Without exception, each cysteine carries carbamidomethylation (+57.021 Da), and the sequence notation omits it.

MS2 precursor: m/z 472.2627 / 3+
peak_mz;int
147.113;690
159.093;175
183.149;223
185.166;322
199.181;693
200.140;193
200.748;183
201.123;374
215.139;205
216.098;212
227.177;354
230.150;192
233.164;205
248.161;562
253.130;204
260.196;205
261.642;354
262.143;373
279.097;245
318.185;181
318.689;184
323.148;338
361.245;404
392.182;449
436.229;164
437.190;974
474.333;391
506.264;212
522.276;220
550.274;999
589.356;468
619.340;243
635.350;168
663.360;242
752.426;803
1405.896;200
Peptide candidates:
* NAHNILYDIITK (prob. 0.99)
Precursor mass error: +3.3 ppm | Intensity explained: 67% | Bond coverage: 9 of 11 | Observed mass: 1413.766 Da | Order not fixed by the main ion series: N1-H3
Explained peaks: y1 at 147.11; int. IL-CO at 199.18; int. IT at 215.14; int. IL at 227.18; y2-H2O at 230.15; y2 at 248.16; int. YD at 279.10; b3 at 323.15; y3 at 361.25; int. LYD at 392.18; int. AHNI at 436.23; b4 at 437.19; y4 at 474.33; a5 at 522.28; b5 at 550.27; y5 at 589.36; b6 at 663.36; y6 at 752.43

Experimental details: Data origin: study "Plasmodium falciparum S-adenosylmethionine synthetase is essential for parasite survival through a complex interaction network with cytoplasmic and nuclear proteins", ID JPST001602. Proteolysis was carried out with trypsin. Fragmentation | HCD.